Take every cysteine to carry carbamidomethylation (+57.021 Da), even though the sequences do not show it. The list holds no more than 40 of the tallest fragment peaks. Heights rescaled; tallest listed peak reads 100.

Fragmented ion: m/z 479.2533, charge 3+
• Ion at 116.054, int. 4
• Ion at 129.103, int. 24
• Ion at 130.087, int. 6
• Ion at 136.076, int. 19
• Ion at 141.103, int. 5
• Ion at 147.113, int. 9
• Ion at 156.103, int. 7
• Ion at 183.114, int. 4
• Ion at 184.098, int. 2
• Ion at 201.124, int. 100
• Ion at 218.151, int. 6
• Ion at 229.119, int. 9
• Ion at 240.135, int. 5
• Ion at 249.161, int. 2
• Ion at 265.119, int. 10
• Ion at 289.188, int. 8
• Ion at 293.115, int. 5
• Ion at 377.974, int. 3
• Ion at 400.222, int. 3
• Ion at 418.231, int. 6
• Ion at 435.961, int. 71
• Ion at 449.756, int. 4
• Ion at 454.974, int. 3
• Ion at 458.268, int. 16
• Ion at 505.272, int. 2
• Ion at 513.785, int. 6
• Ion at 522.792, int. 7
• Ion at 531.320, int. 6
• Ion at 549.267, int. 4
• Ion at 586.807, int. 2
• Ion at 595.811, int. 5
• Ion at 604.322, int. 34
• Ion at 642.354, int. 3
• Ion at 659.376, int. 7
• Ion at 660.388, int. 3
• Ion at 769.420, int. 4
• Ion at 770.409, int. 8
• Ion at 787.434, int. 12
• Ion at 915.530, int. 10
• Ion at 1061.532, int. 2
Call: DIYEKQQLEAAK (confident, 99%)
PTMs: none; Elemental formula: C63H102N16O22; Calculated monoisotopic mass: 1434.7355 Da; Precursor mass error: +1.8 ppm; Share of listed intensity explained: 74%; Cleavages seen: 10 of 11; Order taken from the database: D1-I2
Peak annotations:
• Ion at 116.054, int. 4 "?"
• Ion at 129.103, int. 24 "y1-H2O"
• Ion at 130.087, int. 6 "y1-NH3"
• Ion at 136.076, int. 19 "imm Y"
• Ion at 141.103, int. 5 "?"
• Ion at 147.113, int. 9 "y1"
• Ion at 156.103, int. 7 "?"
• Ion at 183.114, int. 4 "?"
• Ion at 184.098, int. 2 "?"
• Ion at 201.124, int. 100 "a2"
• Ion at 218.151, int. 6 "y2"
• Ion at 229.119, int. 9 "b2"
• Ion at 240.135, int. 5 "?"
• Ion at 249.161, int. 2 "?"
• Ion at 265.119, int. 10 "int(YE-CO)"
• Ion at 289.188, int. 8 "y3"
• Ion at 293.115, int. 5 "int(YE)"
• Ion at 377.974, int. 3 "?"
• Ion at 400.222, int. 3 "y4-H2O"
• Ion at 418.231, int. 6 "y4"
• Ion at 435.961, int. 71 "?"
• Ion at 449.756, int. 4 "y8-NH3(2+)"
• Ion at 454.974, int. 3 "?"
• Ion at 458.268, int. 16 "y8(2+)"
• Ion at 505.272, int. 2 "?"
• Ion at 513.785, int. 6 "y9-H2O(2+)"
• Ion at 522.792, int. 7 "y9(2+)"
• Ion at 531.320, int. 6 "y5"
• Ion at 549.267, int. 4 "int(YEKQ)"
• Ion at 586.807, int. 2 "?"
• Ion at 595.811, int. 5 "y10-NH3(2+)"
• Ion at 604.322, int. 34 "y10(2+)"
• Ion at 642.354, int. 3 "y6-NH3"
• Ion at 659.376, int. 7 "y6"
• Ion at 660.388, int. 3 "?"
• Ion at 769.420, int. 4 "y7-H2O"
• Ion at 770.409, int. 8 "y7-NH3"
• Ion at 787.434, int. 12 "y7"
• Ion at 915.530, int. 10 "y8"
• Ion at 1061.532, int. 2 "?"

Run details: Origin (species): Homo sapiens. For digestion, trypsin was used. Fragmentation method: HCD.